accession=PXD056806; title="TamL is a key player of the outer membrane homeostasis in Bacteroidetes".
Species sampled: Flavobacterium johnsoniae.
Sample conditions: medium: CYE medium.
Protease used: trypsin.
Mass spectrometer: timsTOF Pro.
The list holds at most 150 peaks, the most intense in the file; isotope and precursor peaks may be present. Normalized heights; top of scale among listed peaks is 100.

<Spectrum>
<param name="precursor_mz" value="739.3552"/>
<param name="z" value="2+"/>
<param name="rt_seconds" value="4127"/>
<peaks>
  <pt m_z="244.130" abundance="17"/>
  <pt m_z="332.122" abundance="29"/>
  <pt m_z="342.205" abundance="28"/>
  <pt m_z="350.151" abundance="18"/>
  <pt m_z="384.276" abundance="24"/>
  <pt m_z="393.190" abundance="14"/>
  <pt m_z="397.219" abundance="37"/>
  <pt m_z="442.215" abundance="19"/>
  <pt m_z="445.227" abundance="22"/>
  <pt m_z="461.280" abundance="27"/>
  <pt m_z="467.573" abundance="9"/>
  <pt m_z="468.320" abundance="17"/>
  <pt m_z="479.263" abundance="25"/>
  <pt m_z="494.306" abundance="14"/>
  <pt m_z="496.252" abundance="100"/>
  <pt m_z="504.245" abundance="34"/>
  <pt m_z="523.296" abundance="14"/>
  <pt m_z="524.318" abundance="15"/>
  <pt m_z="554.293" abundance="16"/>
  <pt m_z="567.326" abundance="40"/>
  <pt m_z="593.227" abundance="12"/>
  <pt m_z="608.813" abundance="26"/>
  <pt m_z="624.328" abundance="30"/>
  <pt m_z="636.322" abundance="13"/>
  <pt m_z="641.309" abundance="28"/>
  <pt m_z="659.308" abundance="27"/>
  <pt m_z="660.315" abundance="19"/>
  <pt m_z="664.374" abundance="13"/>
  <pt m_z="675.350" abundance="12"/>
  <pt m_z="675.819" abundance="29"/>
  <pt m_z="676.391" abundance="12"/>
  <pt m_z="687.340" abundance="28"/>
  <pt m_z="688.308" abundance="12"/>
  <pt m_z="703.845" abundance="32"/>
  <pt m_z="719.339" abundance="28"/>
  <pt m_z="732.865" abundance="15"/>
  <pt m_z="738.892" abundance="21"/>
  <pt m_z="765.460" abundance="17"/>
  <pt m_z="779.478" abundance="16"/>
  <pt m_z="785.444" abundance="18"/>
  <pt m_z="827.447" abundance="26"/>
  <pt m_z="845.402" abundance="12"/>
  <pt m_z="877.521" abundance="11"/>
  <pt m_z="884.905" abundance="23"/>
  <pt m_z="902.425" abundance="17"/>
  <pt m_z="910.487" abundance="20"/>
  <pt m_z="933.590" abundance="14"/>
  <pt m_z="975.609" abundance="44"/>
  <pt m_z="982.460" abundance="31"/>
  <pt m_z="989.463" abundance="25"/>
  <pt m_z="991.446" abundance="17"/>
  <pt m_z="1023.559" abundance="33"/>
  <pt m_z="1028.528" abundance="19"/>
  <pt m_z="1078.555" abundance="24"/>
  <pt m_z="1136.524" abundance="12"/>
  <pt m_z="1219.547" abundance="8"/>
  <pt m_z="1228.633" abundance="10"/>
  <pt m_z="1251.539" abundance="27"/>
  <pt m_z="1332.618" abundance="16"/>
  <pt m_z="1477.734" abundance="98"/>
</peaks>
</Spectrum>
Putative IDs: {"LIDFSGWYPDHK": "99%"}
Error: -5.4 ppm
Protein: Glycosyltransferase involved in cell wall bisynthesis (SAMN05444388_105266, A0A1M5P7M4)
Observed mass: 1476.696 Da
Stretches of unproven order: P9-K12
Marked peaks: 342.21 is b3, 350.15 is PDH internal, 496.25 is y4, 641.31 is y5-18, 659.31 is y5, 660.32 is y5 M+1, 845.40 is y6, 902.43 is y7, 982.46 is b8, 989.46 is y8, 1136.52 is y9, 1251.54 is y10